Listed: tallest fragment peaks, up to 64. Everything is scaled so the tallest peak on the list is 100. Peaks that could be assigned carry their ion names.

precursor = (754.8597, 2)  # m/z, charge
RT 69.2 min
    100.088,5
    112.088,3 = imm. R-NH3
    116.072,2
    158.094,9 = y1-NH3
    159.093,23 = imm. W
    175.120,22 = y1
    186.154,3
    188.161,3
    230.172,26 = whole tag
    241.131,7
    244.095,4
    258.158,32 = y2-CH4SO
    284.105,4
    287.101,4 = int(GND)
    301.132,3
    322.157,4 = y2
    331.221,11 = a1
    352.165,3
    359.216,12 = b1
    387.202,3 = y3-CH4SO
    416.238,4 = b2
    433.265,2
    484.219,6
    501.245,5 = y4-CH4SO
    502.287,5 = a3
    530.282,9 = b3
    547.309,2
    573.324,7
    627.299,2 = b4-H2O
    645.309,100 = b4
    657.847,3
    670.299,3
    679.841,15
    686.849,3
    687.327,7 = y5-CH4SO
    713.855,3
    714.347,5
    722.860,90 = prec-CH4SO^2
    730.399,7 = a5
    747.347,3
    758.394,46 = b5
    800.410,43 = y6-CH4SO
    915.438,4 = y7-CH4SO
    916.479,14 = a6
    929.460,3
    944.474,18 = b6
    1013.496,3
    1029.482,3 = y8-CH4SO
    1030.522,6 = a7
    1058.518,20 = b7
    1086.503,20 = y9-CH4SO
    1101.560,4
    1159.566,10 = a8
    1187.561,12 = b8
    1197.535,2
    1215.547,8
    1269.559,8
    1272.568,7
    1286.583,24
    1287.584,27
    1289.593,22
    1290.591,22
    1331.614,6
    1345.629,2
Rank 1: (tmt)-EGNDLWNEM(ox)R 0.99
Modified residues: a TMT 6/10/11-plex tag on the N-terminus and oxidation on M9
Calculated monoisotopic mass: 1507.6928 Da
Error: +8.0 ppm
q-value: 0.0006
Protein match: ATP synthase subunit beta (atpD, B8FZ34)
Measured neutral mass: 1507.705 Da
Order not shown by the fragments: none

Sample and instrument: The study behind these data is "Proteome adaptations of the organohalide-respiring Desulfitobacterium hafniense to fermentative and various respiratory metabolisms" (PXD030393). Taxon: Desulfitobacterium hafniense DCB-2. Sample details: strain: DCB-2; material: cells; extract: OFF-Gel peptide fraction; fraction: 01. Protease: trypsin. Instrument: Orbitrap Fusion Lumos (fragmentation by HCD).